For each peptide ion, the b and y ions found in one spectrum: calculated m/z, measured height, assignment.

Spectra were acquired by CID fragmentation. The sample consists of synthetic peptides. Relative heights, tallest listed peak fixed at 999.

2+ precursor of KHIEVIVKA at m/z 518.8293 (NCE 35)
m=218.150 i=70 <y2>, m=266.161 i=30 <b2>, m=317.218 i=30 <y3>, m=379.245 i=30 <b3>, m=410.258 i=30 <b7++>, m=430.302 i=20 <y4>,
m=454.782 i=999 <y8++>, m=474.305 i=340 <b8++>, m=508.288 i=20 <b4>, m=529.371 i=30 <y5>, m=607.356 i=30 <b5>, m=658.413 i=60 <y6>,
m=720.440 i=70 <b6>, m=771.497 i=100 <y7>, m=819.509 i=240 <b7>, m=908.556 i=190 <y8>

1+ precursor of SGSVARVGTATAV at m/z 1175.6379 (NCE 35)
m=402.198 i=60 <b5>, m=519.277 i=20 <y6>, m=558.299 i=529 <b6>, m=618.346 i=60 <y7>, m=657.368 i=150 <b7>, m=714.389 i=70 <b8>,
m=774.447 i=200 <y8>, m=815.437 i=70 <b9>, m=845.484 i=170 <y9>, m=886.474 i=210 <b10>, m=944.552 i=260 <y10>, m=987.522 i=340 <b11>,
m=1031.584 i=440 <y11>, m=1058.559 i=999 <b12>, m=1088.606 i=160 <y12>

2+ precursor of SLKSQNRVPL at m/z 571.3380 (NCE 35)
m=201.123 i=30 <b2>, m=229.155 i=609 <y2>, m=328.223 i=50 <y3>, m=329.218 i=50 <b3>, m=407.730 i=40 <b7++>, m=416.250 i=60 <b4>,
m=457.264 i=160 <b8++>, m=471.280 i=849 <y8++>, m=484.324 i=70 <y4>, m=505.791 i=160 <b9++>, m=527.822 i=60 <y9++>, m=544.309 i=80 <b5>,
m=598.367 i=120 <y5>, m=658.352 i=20 <b6>, m=726.426 i=150 <y6>, m=813.458 i=699 <y7>, m=814.453 i=260 <b7>, m=913.521 i=999 <b8>,
m=941.553 i=80 <y8>

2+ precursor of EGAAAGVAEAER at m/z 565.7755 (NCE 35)
m=187.071 i=20 <b2>, m=258.108 i=100 <b3>, m=329.146 i=110 <b4>, m=375.199 i=270 <y3>, m=401.706 i=20 <y8++>, m=437.225 i=80 <y9++>,
m=457.204 i=350 <b6>, m=472.743 i=80 <y10++>, m=501.254 i=30 <y11++>, m=504.241 i=20 <y4>, m=556.273 i=160 <b7>, m=575.278 i=739 <y5>,
m=674.347 i=10 <y6>, m=756.352 i=90 <b9>, m=802.405 i=999 <y8>, m=873.442 i=320 <y9>, m=944.480 i=40 <y10>

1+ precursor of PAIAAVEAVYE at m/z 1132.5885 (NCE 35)
m=353.218 i=20 <b4>, m=410.192 i=20 <y3>, m=424.255 i=30 <b5>, m=481.229 i=30 <y4>, m=523.324 i=30 <b6>, m=610.272 i=20 <y5>,
m=652.366 i=50 <b7>, m=709.340 i=60 <y6>, m=723.404 i=420 <b8>, m=822.472 i=999 <b9>, m=985.535 i=619 <b10>

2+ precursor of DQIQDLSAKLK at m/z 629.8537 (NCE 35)
m=244.093 i=689 <b2>, m=260.197 i=100 <y2>, m=357.177 i=250 <b3>, m=388.292 i=110 <y3>, m=451.769 i=30 <y8++>, m=459.329 i=150 <y4>,
m=485.235 i=40 <b4>, m=500.259 i=10 <b9++>, m=508.311 i=350 <y9++>, m=546.361 i=390 <y5>, m=572.340 i=639 <y10++>, m=600.262 i=200 <b5>,
m=659.445 i=490 <y6>, m=713.346 i=100 <b6>, m=774.472 i=679 <y7>, m=800.378 i=40 <b7>, m=871.416 i=80 <b8>, m=902.531 i=999 <y8>,
m=999.511 i=40 <b9>, m=1015.615 i=559 <y9>, m=1112.595 i=250 <b10>

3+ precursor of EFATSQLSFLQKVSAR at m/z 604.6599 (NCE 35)
m=246.156 i=20 <y2>, m=277.118 i=20 <b2>, m=280.679 i=20 <y5++>, m=333.188 i=50 <y3>, m=344.709 i=20 <y6++>, m=401.251 i=50 <y7++>,
m=432.257 i=40 <y4>, m=474.785 i=140 <y8++>, m=518.301 i=380 <y9++>, m=536.235 i=20 <b5>, m=560.352 i=20 <y5>, m=574.843 i=999 <y10++>,
m=638.872 i=230 <y11++>, m=682.388 i=539 <y12++>, m=732.912 i=170 <y13++>, m=768.431 i=130 <y14++>, m=777.378 i=20 <b7>, m=819.430 i=10 <b15++>,
m=841.965 i=20 <y15++>

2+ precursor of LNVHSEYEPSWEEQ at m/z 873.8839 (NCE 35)
m=276.119 i=20 <y2>, m=405.162 i=30 <y3>, m=464.262 i=20 <b4>, m=551.294 i=10 <b5>, m=591.241 i=50 <y4>, m=671.807 i=20 <b11++>,
m=678.273 i=20 <y5>, m=680.336 i=50 <b6>, m=736.328 i=60 <b12++>, m=760.320 i=20 <y12++>, m=775.326 i=919 <y6>, m=800.849 i=190 <b13++>,
m=843.400 i=160 <b7>, m=904.368 i=100 <y7>, m=972.442 i=999 <b8>, m=1067.432 i=40 <y8>, m=1069.495 i=30 <b9>, m=1156.527 i=80 <b10>,
m=1283.506 i=20 <y10>, m=1342.606 i=210 <b11>, m=1420.565 i=10 <y11>, m=1471.649 i=190 <b12>, m=1600.691 i=110 <b13>

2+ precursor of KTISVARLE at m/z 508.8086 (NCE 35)
m=230.150 i=60 <b2>, m=261.145 i=20 <y2>, m=343.234 i=50 <b3>, m=378.740 i=40 <b7++>, m=394.237 i=20 <y7++>, m=417.246 i=60 <y3>,
m=430.266 i=30 <b4>, m=435.282 i=130 <b8++>, m=444.761 i=30 <y8++>, m=488.283 i=290 <y4>, m=529.334 i=60 <b5>, m=587.351 i=210 <y5>,
m=600.372 i=20 <b6>, m=674.383 i=669 <y6>, m=756.473 i=30 <b7>, m=787.467 i=769 <y7>, m=869.557 i=20 <b8>, m=888.515 i=999 <y8>

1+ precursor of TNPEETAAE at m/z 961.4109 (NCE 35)
m=442.193 i=10 <b4>, m=520.225 i=20 <y5>, m=571.236 i=80 <b5>, m=672.284 i=140 <b6>, m=743.321 i=659 <b7>, m=746.320 i=609 <y7>,
m=814.358 i=999 <b8>

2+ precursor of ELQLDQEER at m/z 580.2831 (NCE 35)
m=175.119 i=40 <y1>, m=243.134 i=30 <b2>, m=304.162 i=150 <y2>, m=371.193 i=110 <b3>, m=433.204 i=240 <y3>, m=459.220 i=480 <y7++>,
m=484.277 i=80 <b4>, m=515.762 i=30 <y8++>, m=561.263 i=320 <y4>, m=599.304 i=40 <b5>, m=676.290 i=999 <y5>, m=727.362 i=30 <b6>,
m=789.374 i=669 <y6>, m=856.405 i=40 <b7>, m=917.432 i=150 <y7>, m=985.447 i=30 <b8>